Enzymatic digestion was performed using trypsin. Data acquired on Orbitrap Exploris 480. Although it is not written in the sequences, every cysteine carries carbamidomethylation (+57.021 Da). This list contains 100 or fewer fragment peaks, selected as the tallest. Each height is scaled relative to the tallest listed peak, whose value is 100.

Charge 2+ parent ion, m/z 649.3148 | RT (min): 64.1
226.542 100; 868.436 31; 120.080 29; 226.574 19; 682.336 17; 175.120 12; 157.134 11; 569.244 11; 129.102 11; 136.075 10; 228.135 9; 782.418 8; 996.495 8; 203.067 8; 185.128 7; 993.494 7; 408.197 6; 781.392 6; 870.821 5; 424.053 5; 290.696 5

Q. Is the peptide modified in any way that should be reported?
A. Negative.

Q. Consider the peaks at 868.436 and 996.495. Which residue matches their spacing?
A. The match is glutamine (Q): gap 128.059, residue mass 128.059.

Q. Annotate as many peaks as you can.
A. 868.436 y7 | 120.080 immonium F | 682.336 y5 | 175.120 y1 | 996.495 y8 | 203.067 b2

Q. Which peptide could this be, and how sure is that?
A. SDVQSVISCFR, high